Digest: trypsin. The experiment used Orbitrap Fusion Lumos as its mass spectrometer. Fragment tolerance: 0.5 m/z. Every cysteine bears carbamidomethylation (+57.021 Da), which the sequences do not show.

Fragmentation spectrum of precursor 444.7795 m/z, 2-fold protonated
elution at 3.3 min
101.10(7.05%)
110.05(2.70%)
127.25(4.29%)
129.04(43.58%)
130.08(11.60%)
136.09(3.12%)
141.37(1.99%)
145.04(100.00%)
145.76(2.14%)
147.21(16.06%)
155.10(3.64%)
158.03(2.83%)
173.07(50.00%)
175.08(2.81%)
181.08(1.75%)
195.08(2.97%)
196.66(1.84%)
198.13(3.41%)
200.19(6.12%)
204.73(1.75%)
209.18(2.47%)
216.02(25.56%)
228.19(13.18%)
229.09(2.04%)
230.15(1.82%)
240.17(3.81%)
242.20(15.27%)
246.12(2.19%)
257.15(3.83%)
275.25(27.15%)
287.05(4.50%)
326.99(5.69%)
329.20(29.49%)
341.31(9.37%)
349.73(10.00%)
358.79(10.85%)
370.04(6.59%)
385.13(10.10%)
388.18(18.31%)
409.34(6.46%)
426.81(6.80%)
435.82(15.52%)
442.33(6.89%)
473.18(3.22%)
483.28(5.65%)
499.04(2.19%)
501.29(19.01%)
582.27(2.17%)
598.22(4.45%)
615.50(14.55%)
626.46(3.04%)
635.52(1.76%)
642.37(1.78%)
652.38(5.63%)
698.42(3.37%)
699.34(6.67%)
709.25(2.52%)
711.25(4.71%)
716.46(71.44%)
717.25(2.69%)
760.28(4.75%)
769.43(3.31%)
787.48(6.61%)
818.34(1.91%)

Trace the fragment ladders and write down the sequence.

Precursor m/z 444.7795, charge 2+, neutral mass 887.544 Da.

From a start of water plus a proton (19.018), the y ions read from the C-terminal end:
y1 147.21: +128.19 = K/Q
y2 275.25: +128.04 = K/Q
y 615.50: +340.25 = an open gap
y 716.46: +100.96 = T
y 787.48: +71.02 = A
From: last y ion; to: whole peptide (MH+); difference: 101.07 = T

b ladder, starting at 1.007 for a proton, read from the N-terminus:
b2 173.07: +172.06 = maybe A + T, or D + G; order not shown
b4 388.18: +215.11 = maybe K/Q + S, or N + T; order not shown

Across the two ladders, b 388.18 to the complement of y 615.50: 114.12 = N
Across the two ladders, b 388.18 to the complement of y 275.25: 226.13 = maybe E + P, or L/I + L/I; order not shown

Putting the steps together: TATN<gap 226.13>(K/Q)(K/Q). This is not a full sequence.

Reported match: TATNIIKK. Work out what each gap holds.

226.13: II, 226.168 by calculation
Its calculated mass is 887.544 Da, and the precursor gives 887.544.

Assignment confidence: near certain
Peak annotations: 147.21: y1, 275.25: y2, 615.50: y5, 716.46: y6, 358.79: y6^2, 787.48: y7, 173.07: b2, 388.18: b4, 129.04: y1-18, 698.42: y6-18, 699.34: y6-17, 349.73: y6-18^2, 769.43: y7-18, 155.10: b2-18, 483.28: b5-18, 145.04: a2, 246.12: a3, 501.29: b5 or y4, 435.82: precursor-18^2